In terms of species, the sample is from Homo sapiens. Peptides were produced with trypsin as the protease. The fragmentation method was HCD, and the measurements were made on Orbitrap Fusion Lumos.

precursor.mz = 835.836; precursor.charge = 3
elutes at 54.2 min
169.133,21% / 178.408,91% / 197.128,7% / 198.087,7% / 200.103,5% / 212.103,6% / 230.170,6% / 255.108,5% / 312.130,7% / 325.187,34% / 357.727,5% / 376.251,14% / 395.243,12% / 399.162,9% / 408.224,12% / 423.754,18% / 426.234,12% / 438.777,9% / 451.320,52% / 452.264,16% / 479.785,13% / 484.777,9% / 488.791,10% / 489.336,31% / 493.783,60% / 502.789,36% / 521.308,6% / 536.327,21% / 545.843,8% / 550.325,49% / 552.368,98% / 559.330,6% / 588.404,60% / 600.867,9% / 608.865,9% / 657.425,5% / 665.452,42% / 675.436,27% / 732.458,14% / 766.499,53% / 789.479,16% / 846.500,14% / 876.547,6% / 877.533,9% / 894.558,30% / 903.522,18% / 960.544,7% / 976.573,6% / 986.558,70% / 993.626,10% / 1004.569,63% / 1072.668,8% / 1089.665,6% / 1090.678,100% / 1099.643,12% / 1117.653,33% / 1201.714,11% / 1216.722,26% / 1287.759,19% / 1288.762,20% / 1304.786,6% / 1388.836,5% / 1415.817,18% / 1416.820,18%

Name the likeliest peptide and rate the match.
[TMTpro]-AIVSGGGGTIVAQPVQTLTK[TMTpro] [99%]

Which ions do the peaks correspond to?
169.133 [int(PV-CO)]; 197.128 [int(PV)]; 200.103 [int(AQ)]; 325.187 [int(QPV)]; 376.251 [b1]; 426.234 [int(PVQT)]; 438.777 [y5-H2O++]; 451.320 [y1]; 489.336 [b2]; 545.843 [y7++]; 552.368 [y2]; 588.404 [b3]; 600.867 [y8-H2O++]; 657.425 [b4-H2O]; 665.452 [y3]; 675.436 [b4]; 732.458 [b5]; 766.499 [y4]; 789.479 [b6]; 846.500 [b7]; 876.547 [y5-H2O]; 877.533 [y5-NH3]; 894.558 [y5]; 903.522 [b8]; 976.573 [a9]; 986.558 [b9-H2O]; 993.626 [y6]; 1004.569 [b9]; 1072.668 [y7-H2O]; 1089.665 [a10]; 1090.678 [y7]; 1099.643 [b10-H2O]; 1117.653 [b10]; 1201.714 [y8-NH3]; 1216.722 [b11]; 1287.759 [b12]; 1288.762 [b12 isotope]; 1388.836 [y10]; 1415.817 [b13]; 1416.820 [b13 isotope]

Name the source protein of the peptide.
YEATS domain-containing protein 2 (YEATS2, Q9ULM3), residues 700 to 719.

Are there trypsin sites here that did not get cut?
It has none.